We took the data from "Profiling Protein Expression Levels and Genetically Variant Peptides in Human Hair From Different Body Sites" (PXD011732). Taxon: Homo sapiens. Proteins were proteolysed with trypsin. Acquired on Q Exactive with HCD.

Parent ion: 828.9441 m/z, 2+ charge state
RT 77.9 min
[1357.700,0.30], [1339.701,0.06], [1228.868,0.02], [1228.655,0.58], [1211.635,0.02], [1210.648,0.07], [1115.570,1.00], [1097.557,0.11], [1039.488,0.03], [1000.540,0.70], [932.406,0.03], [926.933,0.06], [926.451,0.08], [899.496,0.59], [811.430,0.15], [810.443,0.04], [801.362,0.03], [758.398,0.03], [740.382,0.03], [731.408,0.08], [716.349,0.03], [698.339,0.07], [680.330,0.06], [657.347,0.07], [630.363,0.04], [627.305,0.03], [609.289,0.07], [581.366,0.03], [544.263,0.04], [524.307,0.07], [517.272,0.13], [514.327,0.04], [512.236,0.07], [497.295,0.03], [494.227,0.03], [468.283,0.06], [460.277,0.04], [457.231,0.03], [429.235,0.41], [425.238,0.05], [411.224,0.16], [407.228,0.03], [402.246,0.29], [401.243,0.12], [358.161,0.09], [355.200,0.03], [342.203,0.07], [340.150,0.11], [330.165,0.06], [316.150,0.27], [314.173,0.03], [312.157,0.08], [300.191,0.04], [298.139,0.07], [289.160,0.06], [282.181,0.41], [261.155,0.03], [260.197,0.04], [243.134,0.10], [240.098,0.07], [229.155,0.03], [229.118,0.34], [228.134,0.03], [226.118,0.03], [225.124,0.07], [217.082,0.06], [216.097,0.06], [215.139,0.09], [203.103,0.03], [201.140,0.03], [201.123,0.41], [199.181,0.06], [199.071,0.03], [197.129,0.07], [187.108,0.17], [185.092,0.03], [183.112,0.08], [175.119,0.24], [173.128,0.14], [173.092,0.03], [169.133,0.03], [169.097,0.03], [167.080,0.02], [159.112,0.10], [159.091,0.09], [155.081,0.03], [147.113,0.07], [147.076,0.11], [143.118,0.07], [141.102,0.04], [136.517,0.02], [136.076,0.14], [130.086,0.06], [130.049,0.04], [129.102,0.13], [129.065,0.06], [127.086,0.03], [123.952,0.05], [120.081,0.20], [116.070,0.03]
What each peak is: y1 +R at 175.119, y2 +N at 289.160, y3 +L at 402.246, y4 +D at 517.272, y5 +L at 630.363, y6 +T at 731.408, y8 +AP at 899.496, y9 +T at 1000.540, y10 +D at 1115.570, y11 +L at 1228.655, y12 +E at 1357.700, b2 +LS at 201.123, b3 +V at 300.191, b4 +E at 429.235, b6 +LD at 657.347, b7 +T at 758.398, y7-H2O at 810.443, y10-H2O at 1097.557, y11-H2O at 1210.648, y11-NH3 at 1211.635, y12-H2O at 1339.701, b2-H2O at 183.112, b3-H2O at 282.181, b4-H2O at 411.224, b5-H2O at 524.307, b7-H2O at 740.382, b8-H2O at 811.430, a2 at 173.128, a4 at 401.243, internal-AP-CO at 141.102, internal-TA-H2O at 155.081, internal-SV-CO at 159.112, internal-AP at 169.097, internal-TA at 173.092, internal-SV at 187.108, internal-TL-H2O at 197.129, internal-DT-H2O at 199.071, internal-TL at 215.139, internal-DT at 217.082, internal-EL-H2O at 225.124, internal-LN at 228.134, internal-VE at 229.118, internal-EL at 243.134, internal-SVE-H2O at 298.139, internal-LDT-H2O at 312.157, internal-SVE at 316.150, internal-LDT at 330.165, internal-ELD-H2O at 340.150, internal-VEL at 342.203, internal-ELD at 358.161, internal-VELD at 457.231
Sequence: LSVELDTAPTLDLNR - very high, 99%
Modifications: none | Precursor error: +0.4 ppm | Explained intensity: 77% | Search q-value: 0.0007 | Measured neutral mass: 1655.874 Da